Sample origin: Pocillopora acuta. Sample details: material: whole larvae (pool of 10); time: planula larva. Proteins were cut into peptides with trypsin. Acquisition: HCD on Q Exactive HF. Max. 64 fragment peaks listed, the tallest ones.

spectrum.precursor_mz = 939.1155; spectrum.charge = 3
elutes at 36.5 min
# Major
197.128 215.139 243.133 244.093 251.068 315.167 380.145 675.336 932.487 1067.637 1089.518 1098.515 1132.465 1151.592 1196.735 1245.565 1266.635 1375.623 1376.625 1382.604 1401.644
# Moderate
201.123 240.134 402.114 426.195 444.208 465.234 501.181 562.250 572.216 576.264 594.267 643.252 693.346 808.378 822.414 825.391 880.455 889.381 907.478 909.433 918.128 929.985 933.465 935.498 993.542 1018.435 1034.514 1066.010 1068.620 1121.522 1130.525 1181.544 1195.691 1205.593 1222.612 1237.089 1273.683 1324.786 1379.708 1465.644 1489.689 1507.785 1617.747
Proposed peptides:
1) AGDVTIQHISEAKGYLNEFEQM(+15.99)YR (99%)
Mods: oxidation on M22; Calculated monoisotopic mass: 2814.3283 Da; Matched intensity: 27%; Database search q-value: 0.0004; Source protein: Uncharacterized protein (pdam_00001018, A0A3M6T619)
Marked peaks: b3 = 244.09 | b5-H2O = 426.20 | b5 = 444.21 | b8 = 822.41 | y6-CH4SO = 825.39 | y6 = 889.38 | b9 = 935.50 | y7 = 1018.44 | y17++ = 1066.01 | y18-NH3++ = 1121.52 | y8 = 1132.47 | b11 = 1151.59 | b12-NH3 = 1205.59 | b12 = 1222.61 | y20++ = 1237.09 | y9 = 1245.57 | y11-CH4SO = 1401.64 | y11 = 1465.64